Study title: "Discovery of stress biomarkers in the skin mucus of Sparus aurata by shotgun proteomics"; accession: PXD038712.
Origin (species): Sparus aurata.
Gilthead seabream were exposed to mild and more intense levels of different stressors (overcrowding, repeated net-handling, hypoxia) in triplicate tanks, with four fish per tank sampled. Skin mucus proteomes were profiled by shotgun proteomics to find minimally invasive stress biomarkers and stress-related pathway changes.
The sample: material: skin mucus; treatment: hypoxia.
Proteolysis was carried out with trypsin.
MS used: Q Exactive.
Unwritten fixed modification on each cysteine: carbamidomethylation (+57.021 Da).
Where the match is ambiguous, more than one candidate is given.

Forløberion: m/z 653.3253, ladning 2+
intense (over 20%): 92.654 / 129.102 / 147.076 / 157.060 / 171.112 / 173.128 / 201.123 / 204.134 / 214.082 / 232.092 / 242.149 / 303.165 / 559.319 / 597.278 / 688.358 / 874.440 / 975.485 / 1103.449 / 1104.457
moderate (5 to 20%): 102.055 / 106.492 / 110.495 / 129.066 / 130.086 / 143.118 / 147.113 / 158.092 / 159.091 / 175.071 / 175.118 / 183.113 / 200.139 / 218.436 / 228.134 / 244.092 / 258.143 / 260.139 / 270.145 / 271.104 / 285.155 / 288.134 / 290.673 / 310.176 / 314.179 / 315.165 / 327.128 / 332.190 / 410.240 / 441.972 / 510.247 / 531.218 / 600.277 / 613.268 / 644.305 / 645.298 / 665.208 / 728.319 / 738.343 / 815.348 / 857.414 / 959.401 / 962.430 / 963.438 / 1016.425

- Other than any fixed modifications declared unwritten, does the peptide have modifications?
  No, nothing to report.

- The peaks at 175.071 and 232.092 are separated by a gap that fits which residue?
  The distance between the peaks is 57.021, which fits the residue mass of glycine (G), 57.021.

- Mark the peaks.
  - y(1) +K, 147.113
- y(2) +G, 204.134
- y(3) +Q, 332.190
- y(5) +NL, 559.319
- y(6) +E, 688.358
- y(7) +W, 874.440
- y(8) +T, 975.485
- b(2) +SS, 175.071
- b(3) +G, 232.092
- y(1)-18, 129.102
- y(1)-17, 130.086
- y(3)-18, 314.179
- y(3)-17, 315.165
- y(7)-17, 857.414
- b(2)-18, 157.060
- b(3)-18, 214.082
- b(6)-18, 600.277
- a(2), 147.076
- int(VT-28), 173.128
- int(VT-18), 183.113
- int(NL-28), 200.139
- int(VT), 201.123
- int(NL), 228.134
- int(LQ), 242.149
- int(EN), 244.092
- int(GVT), 258.143
- int(TW-28), 260.139
- int(TW), 288.134
- int(TWEN), 531.218
- Imm-E, 102.055
- Imm-W, 159.091

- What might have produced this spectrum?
  - SSGVTWENLQGK | 99%

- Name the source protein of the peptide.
  Serotransferrin (Tf, F2YLA1), residues 438 to 449; it is shared, with other genes numbering 2.

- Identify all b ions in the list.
  b2 and b3.

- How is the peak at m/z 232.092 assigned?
  m/z 232.092 is identified as b(3), representing the first 3 residues (SSG), charge 1+.